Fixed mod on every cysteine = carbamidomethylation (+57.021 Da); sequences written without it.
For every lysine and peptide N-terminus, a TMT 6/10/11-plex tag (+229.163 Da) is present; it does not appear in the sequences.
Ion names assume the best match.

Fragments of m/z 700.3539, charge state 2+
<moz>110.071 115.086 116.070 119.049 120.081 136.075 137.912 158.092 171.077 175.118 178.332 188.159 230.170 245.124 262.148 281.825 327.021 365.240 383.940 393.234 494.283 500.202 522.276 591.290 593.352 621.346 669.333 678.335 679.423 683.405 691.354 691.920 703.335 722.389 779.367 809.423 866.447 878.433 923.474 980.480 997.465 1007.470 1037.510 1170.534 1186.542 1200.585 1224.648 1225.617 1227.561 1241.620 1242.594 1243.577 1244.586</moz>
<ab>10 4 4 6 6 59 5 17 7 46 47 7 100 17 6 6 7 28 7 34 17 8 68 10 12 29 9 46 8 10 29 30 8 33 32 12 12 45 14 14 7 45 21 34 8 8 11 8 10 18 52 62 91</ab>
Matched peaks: 175.118 [y_1] | 262.148 [y_2] | 591.290 [y_7] | 779.367 [y_9] | 878.433 [y_10] | 1007.470 [y_11] | 393.234 [b_1] | 522.276 [b_2] | 621.346 [b_3] | 722.389 [b_4] | 809.423 [b_5] | 866.447 [b_6] | 923.474 [b_7] | 980.480 [b_8] | 1037.510 [b_9] | 158.092 [y_1-NH3] | 245.124 [y_2-NH3] | 365.240 [a_1] | 494.283 [a_2] | 593.352 [a_3] | 691.354 [prec-H2O^2] | 136.075 [imm(Y)] | 230.170 [intact tag]
Best hit: YEVTSGGGGTSR
Confidence: near certain
Runners-up: n/a
Elemental formula: C55[13C]4H95N16[15N]O22
Calculated monoisotopic mass: 1398.6942 Da
Precursor error: -0.7 ppm
Share of listed intensity explained: 56%
Backbone bonds with an ion: 11 of 11
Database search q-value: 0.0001
Protein: Desmoplakin (DSP, P15924)
Location: 28-39
Taxon: Homo sapiens
Neutral mass: 1398.693 Da
Residues the ladder does not order: none

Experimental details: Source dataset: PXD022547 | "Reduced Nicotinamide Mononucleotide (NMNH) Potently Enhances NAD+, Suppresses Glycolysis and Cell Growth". Origin (species): Homo sapiens. Sample conditions: material: cultured cells. enzyme=trypsin. Mass spectrometer Orbitrap Fusion Lumos, fragmentation HCD.